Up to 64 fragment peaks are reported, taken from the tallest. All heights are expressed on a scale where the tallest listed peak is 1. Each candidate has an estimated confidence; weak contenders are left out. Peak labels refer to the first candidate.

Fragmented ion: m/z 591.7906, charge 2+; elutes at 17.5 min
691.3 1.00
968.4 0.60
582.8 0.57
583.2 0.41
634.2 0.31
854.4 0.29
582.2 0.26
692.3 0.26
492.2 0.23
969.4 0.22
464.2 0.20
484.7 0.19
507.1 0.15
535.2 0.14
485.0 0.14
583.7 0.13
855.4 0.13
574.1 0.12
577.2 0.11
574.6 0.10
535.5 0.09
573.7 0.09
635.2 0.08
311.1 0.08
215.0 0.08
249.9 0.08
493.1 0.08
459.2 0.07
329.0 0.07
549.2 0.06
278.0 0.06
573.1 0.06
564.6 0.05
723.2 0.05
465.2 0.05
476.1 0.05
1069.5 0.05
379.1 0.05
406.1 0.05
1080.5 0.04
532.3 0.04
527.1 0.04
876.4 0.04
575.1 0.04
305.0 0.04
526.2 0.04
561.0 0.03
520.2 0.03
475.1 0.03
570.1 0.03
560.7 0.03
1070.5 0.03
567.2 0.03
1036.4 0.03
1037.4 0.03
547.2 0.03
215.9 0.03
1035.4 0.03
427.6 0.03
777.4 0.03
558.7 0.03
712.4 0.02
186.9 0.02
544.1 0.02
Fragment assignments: 305.0 = y3 +SAK, 406.1 = y4 +T, 520.2 = y5 +N, 577.2 = y6 +G, 634.2 = y7 +G, 691.3 = y8 +G, 854.4 = y9 +Y, 427.6 = y9(2+), 968.4 = y10 +N, 484.7 = y10(2+), 1069.5 = y11 +T, 535.2 = y11(2+), 215.0 = b2 +IT, 329.0 = b3 +N, 492.2 = b4 +Y, 549.2 = b5 +G, 777.4 = b8 +GGN, 1036.4 = b11 +TSA, 311.1 = b3-H2O, 475.1 = b4-NH3, 532.3 = b5-NH3, 464.2 = a4, 582.8 = p-H2O(2+), 493.1 = b4 isotope, 635.2 = y7 isotope, 692.3 = y8 isotope, 855.4 = y9 isotope, 969.4 = y10 isotope, 1070.5 = y11 isotope
Top candidate: ITNYGGGNTSAK [high, 99%]
Mods: none | Precursor error: -0.9 ppm | Backbone bonds with an ion: 10 of 11

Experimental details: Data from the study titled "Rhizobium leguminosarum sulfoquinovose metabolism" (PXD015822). Organism(s): Rhizobium cf. leguminosarum. The enzyme used for digestion was trypsin. The instrument was LTQ Orbitrap Elite, and the fragmentation method was CID. Fragments were measured at unit resolution, so match them within 0.5 m/z.